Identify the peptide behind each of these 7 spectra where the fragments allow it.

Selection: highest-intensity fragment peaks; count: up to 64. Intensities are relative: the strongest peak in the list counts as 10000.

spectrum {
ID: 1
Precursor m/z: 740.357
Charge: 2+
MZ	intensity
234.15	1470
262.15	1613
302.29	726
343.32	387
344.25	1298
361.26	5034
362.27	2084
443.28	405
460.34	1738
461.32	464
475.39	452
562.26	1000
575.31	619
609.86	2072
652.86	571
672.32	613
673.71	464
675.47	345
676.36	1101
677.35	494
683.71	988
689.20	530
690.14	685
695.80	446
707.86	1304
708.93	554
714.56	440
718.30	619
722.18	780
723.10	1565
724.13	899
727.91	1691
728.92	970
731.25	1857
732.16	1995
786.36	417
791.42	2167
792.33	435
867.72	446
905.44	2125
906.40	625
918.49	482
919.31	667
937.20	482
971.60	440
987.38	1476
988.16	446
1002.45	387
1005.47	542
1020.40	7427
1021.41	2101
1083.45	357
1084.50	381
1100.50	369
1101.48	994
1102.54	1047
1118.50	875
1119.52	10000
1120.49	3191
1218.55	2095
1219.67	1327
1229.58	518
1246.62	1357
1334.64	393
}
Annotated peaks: -
Suggested sequence: no reliable match

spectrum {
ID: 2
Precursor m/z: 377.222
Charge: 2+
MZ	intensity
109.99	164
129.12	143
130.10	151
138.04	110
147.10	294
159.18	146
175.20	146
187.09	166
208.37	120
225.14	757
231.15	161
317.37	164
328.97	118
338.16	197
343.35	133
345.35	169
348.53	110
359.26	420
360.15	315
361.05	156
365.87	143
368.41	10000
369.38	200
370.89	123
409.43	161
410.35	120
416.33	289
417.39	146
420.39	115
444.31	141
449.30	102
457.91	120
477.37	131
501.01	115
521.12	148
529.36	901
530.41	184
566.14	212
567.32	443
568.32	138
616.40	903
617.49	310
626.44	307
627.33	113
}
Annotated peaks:
- y4, 416.33
- y5 +I, 529.36
- y6 +S, 616.40
- b2 +HS, 225.14
- p-H2O++, 368.41
- y5 13C, 530.41
- y6 13C, 617.49
Suggested sequence: HSIALGR - 65%

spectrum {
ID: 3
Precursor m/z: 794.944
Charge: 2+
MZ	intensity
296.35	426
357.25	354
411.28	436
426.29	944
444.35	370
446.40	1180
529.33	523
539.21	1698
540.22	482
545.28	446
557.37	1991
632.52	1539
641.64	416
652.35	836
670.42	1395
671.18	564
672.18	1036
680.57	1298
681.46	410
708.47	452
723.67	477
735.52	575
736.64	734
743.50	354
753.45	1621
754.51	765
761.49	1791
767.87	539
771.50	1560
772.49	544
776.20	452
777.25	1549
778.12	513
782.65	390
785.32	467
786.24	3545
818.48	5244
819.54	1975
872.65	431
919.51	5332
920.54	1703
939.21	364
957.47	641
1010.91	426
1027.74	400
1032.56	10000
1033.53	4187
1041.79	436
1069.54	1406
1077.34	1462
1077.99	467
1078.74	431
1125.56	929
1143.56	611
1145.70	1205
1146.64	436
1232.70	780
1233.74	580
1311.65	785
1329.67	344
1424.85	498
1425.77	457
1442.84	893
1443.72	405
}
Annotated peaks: -
Suggested sequence: no confident match

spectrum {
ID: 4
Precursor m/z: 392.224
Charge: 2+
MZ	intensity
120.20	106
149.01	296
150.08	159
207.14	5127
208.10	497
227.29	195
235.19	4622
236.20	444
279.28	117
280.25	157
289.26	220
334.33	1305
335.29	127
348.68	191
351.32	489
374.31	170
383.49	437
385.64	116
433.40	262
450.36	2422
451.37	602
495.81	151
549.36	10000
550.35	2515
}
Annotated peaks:
- y3 +FGK, 351.32
- y4 +V, 450.36
- y5 +V, 549.36
- b2 +SF, 235.19
- b3 +V, 334.33
- a2, 207.14
- p-H2O++, 383.49
- immonium F, 120.20
- y4 13C, 451.37
- y5 13C, 550.35
Suggested sequence: SFVVFGK - 55% / AYVVFGK - 15%

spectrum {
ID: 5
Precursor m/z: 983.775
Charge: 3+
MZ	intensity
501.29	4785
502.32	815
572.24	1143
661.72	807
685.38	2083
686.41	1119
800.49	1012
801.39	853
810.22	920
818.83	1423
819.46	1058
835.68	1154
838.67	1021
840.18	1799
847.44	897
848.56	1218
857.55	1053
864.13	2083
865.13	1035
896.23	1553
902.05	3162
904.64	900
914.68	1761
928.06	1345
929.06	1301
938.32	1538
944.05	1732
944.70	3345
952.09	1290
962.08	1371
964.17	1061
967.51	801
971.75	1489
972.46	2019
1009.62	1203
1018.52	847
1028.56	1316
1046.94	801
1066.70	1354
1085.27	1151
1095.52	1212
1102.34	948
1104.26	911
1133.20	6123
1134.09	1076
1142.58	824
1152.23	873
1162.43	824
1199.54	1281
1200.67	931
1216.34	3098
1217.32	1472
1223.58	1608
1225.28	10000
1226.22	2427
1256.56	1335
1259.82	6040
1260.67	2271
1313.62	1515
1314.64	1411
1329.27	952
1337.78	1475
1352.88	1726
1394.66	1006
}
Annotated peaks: -
Suggested sequence: unidentified

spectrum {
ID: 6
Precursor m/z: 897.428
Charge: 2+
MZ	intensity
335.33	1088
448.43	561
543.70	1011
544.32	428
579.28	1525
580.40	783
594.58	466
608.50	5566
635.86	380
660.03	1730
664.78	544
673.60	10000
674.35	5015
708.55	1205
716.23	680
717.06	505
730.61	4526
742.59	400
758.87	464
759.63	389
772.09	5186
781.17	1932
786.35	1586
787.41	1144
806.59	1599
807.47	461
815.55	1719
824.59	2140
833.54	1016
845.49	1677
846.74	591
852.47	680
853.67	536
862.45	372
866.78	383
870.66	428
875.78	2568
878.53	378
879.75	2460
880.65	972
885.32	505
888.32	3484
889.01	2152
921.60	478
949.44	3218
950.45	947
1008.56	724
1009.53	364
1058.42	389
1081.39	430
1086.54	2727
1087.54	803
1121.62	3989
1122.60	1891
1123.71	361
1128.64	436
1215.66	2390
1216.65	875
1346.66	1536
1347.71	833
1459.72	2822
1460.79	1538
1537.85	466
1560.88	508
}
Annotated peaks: -
Suggested sequence: no peptide assigned

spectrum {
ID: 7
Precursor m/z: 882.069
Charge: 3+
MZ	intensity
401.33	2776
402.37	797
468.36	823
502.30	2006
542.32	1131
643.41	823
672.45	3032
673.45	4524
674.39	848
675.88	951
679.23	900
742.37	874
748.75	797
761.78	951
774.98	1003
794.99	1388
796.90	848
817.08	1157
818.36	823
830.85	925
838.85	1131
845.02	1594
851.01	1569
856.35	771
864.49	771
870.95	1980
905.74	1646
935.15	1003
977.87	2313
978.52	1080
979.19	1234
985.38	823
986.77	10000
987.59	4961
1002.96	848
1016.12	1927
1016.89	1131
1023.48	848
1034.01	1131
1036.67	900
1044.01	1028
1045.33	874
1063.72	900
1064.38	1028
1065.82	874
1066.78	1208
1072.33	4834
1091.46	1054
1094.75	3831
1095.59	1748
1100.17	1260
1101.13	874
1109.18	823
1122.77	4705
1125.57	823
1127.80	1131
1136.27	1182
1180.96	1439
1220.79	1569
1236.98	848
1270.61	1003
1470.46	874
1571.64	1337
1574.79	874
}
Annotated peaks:
- y3 +PER, 401.33
- y4 +T, 502.30
- y6 +GL, 672.45
- y9 +DNY, 1064.38
- y16++, 986.77
- y19++ +ADI, 1136.27
- b6, 673.45
- b11, 1270.61
- b15++, 905.74
- b18++ +YGL, 1072.33
- b19++ +T, 1122.77
- b5-H2O, 542.32
- a8, 856.35
- y3 13C, 402.37
- b6 13C, 674.39
Suggested sequence: MLEADIPNEQEYFDNYGLTPER - 90%
Explained intensity: 40%
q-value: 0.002

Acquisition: Species in the dataset: Bathymodiolus thermophilus and Bathymodiolus azoricus. Protease: trypsin. Fragment masses are of low resolution, good to about 0.5 m/z.